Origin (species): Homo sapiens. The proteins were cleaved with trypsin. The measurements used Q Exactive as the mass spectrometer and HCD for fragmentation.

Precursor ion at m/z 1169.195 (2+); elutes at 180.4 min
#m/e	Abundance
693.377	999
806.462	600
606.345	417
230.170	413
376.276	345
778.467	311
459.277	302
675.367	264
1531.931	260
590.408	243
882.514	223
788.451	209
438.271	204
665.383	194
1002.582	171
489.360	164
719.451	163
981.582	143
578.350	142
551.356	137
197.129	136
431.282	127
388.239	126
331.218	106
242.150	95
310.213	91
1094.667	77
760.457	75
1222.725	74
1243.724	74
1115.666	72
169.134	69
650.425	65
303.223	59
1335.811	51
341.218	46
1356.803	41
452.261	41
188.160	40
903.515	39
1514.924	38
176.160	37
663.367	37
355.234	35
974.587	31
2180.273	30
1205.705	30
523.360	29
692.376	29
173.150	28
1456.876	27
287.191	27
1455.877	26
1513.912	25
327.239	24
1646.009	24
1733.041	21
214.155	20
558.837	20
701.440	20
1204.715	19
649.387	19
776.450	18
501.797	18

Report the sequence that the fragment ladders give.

The precursor appears at m/z 1169.195 with charge 2+; its neutral mass is 2336.375 Da.

y series, C-terminal end first, starting from the mass of water plus a proton (19.018):
y1 376.276: +357.258 = K(+229.16)
y2 489.360: +113.084 = L/I
y3 590.408: +101.048 = T
y4 719.451: +129.043 = E
y5 882.514: +163.063 = Y
y6 981.582: +99.068 = V
y7 1094.667: +113.085 = L/I
y8 1222.725: +128.058 = Q
y9 1335.811: +113.086 = L/I
y11 1531.931: +196.120 = perhaps P + V (order unknown)
From the end of the y ladder to the whole peptide (MH+): 805.45 = an open gap

b series, N-terminal residue first, counted from a proton (1.007):
b1 331.218: +330.211 = T with the terminal +229.16
b2 388.239: +57.021 = G
b3 459.277: +71.038 = A
b4 606.345: +147.068 = F
b5 693.377: +87.032 = S
b6 806.462: +113.085 = L/I
b7 903.515: +97.053 = P
b8 1002.582: +99.067 = V
b9 1115.666: +113.084 = L/I
b10 1243.724: +128.058 = Q
b11 1356.803: +113.079 = L/I
b12 1455.877: +99.074 = V

Peptide: [+229.1629]-TGAFSIPVIQIVYETLK[+229.1629] | calculated mass: 2336.376 Da. Note that the steps do not separate L from I.

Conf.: secure, 99%
Annotation: [(693.377, "b5"), (806.462, "b6"), (606.345, "b4"), (230.170, "whole tag"), (376.276, "y1"), (778.467, "a6"), (459.277, "b3"), (675.367, "b5-H2O"), (1531.931, "y11"), (590.408, "y3"), (882.514, "y5"), (788.451, "b6-H2O"), (438.271, "int. PVIQ"), (665.383, "a5"), (1002.582, "b8"), (489.360, "y2"), (719.451, "y4"), (981.582, "y6"), (578.350, "a4"), (551.356, "int. PVIQI"), (197.129, "int. PV"), (431.282, "a3"), (388.239, "b2"), (331.218, "b1"), (242.150, "int. IQ"), (310.213, "int. IPV"), (1094.667, "y7"), (1222.725, "y8"), (1243.724, "b10"), (1115.666, "b9"), (169.134, "int. PV-CO"), (650.425, "int. PVIQIV"), (303.223, "a1"), (1335.811, "y9"), (341.218, "int. VIQ"), (1356.803, "b11"), (903.515, "b7"), (1514.924, "y11-H2O 13C"), (355.234, "int. IQI"), (974.587, "a8"), (1205.705, "y8-NH3"), (1456.876, "b12 13C"), (1455.877, "b12"), (1513.912, "y11-H2O"), (214.155, "int. IQ-CO"), (701.440, "y4-H2O"), (1204.715, "y8-H2O")]